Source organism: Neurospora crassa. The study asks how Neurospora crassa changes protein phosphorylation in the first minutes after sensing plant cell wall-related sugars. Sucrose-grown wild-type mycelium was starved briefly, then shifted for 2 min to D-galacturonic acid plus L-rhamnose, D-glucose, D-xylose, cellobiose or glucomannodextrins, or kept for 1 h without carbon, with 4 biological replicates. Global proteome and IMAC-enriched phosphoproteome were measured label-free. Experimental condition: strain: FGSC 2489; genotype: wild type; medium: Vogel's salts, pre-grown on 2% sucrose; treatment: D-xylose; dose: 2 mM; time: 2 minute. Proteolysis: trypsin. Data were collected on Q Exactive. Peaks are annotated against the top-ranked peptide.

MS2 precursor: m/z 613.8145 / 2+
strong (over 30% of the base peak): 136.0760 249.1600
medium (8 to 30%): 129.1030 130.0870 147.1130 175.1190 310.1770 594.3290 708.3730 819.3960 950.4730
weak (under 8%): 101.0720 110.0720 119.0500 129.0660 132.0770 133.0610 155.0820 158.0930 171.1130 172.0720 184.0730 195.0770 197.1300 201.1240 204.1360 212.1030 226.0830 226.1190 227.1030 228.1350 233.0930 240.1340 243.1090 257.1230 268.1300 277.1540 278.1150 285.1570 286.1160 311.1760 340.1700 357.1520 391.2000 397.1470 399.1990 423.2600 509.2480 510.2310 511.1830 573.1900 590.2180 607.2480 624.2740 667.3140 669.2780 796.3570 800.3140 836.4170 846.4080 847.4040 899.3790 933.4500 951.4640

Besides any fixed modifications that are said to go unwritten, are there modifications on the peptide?
No, none to report.

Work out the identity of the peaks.
147.1130 = y1 +K; 310.1770 = y2 +Y; 423.2600 = y3 +L; 594.3290 = y5 +GN; 708.3730 = y6 +N; 836.4170 = y7 +Q; 950.4730 = y8 +N; 277.1540 = b2 +LY; 391.2000 = b3 +N; 129.1030 = y1-18; 130.0870 = y1-17; 819.3960 = y7-17; 933.4500 = y8-17; 249.1600 = a2; 172.0720 = int NG; 228.1350 = int NL; 243.1090 = int NQ; 278.1150 = int YN; 285.1570 = int GNL; 286.1160 = int NGN; 357.1520 = int NQN; 399.1990 = int NGNL; 101.0720 = immonium Q; 136.0760 = immonium Y

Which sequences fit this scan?
LYNQNGNLYK
Est. probability: 0.99

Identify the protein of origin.
Mitochondrial oxaloacetate transporter (NCU07884, Q7SB09), residues 238 to 247.

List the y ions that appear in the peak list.
y1, y2, y3, y5, y6, y7 and y8.

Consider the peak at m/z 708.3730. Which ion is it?
m/z 708.3730 is labelled y6, which refers to the last 6 residues (NGNLYK), charge 1+.